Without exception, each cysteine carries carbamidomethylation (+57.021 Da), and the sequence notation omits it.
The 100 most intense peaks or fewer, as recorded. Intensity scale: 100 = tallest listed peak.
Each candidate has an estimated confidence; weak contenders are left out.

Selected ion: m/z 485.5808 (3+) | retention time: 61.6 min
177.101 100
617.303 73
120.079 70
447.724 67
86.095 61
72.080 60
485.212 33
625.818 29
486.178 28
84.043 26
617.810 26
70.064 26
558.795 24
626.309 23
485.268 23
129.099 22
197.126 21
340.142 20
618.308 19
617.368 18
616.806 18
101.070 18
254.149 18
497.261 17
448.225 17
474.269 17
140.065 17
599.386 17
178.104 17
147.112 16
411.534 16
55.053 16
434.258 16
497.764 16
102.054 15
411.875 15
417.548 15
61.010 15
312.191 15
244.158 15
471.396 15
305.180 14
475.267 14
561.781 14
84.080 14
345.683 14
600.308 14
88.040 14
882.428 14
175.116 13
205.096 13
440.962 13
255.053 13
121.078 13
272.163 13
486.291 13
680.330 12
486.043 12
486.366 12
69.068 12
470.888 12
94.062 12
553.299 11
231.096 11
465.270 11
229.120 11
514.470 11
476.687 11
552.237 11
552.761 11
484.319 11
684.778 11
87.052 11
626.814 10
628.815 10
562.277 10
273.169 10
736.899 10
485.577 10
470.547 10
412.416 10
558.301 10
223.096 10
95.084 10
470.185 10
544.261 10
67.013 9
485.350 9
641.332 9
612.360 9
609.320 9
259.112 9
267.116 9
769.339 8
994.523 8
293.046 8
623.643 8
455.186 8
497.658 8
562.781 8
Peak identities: 147.11 y1, 553.30 y5, 345.68 y6++, 447.72 y8++, 497.26 y9++, 561.78 y10++, 625.82 y11++, 205.10 b2, 616.81 y11-H2O++, 617.30 y11-NH3++, 177.10 a2, 72.08 imm V, 84.04 imm E-H2O, 84.08 imm K-NH3, 101.07 imm Q, 102.05 imm E, 120.08 imm F, 178.10 a2 iso1, 448.23 y8++ iso1, 497.76 y9++ iso1, 617.81 y11-NH3++ iso1, 618.31 y11-NH3++ iso2
Top candidate: GFQEVFGHGFTTK [strong, 90%]
Modified residues: none; Elemental formula: C68H95N17O19; Precursor error: +14.8 ppm; Matched intensity: 38%; Backbone bonds with an ion: 7 of 12; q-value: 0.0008; Source protein: Uncharacterized protein (L484_001701, W9R7K2); Protein positions: 129-141; Measured neutral mass: 1453.721 Da; Order taken from the database: G1-F2, F6-G7, G9-T12

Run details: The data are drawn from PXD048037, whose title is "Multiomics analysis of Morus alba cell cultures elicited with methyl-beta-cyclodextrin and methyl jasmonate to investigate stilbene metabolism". Species: Morus alba. Sample details: material: suspension culture cells; extract: total protein, phenol extraction, tryptic digest. Protein digestion was performed with trypsin. Instrument: 6550 iFunnel Q-TOF LC/MS; fragmentation: CID.